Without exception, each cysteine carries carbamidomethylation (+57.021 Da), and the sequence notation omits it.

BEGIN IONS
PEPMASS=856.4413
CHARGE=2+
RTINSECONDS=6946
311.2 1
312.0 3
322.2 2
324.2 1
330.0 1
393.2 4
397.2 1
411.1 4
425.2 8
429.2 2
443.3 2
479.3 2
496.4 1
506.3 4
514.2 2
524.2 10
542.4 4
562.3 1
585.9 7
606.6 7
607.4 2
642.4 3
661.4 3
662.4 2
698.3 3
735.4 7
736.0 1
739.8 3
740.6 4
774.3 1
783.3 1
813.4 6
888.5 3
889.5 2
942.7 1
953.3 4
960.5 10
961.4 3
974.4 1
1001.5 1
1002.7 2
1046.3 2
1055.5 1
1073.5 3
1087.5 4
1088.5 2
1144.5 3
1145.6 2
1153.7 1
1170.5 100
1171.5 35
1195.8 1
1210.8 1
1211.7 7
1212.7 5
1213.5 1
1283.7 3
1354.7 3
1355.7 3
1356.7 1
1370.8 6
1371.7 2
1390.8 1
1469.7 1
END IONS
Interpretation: EIVSLPIFDNFDFR [99%]
Elemental formula: C81H118N18O23
Explained intensity: 65%
Bonds covered: 9 of 13
Source protein: Surface lipoprotein (p65, Q5ZZN0)
Position in protein: 429-442
Protein's organism: Mesomycoplasma hyopneumoniae
Peak assignments:
m/z 322.2: y(2)
m/z 411.1: b(4)-H2O
m/z 429.2: b(4)
m/z 524.2: b(5)-H2O
m/z 542.4: b(5)
m/z 585.9: y(9)++
m/z 642.4: y(10)++
m/z 698.3: y(5)
m/z 735.4: y(12)++
m/z 813.4: y(6)
m/z 960.5: y(7)
m/z 961.4: y(7) isotope
m/z 1073.5: y(8)
m/z 1170.5: y(9)
m/z 1171.5: y(9) isotope
m/z 1283.7: y(10)
m/z 1370.8: y(11)
m/z 1371.7: y(11) isotope

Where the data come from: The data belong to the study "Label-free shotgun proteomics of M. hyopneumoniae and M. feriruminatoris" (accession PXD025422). Species in the dataset: Mesomycoplasma hyopneumoniae 232 and Mycoplasma feriruminatoris. The proteins were cleaved with trypsin. The spectra come from LTQ Orbitrap Velos, and fragmentation was by CID. Fragment m/z values are accurate only to about 0.5.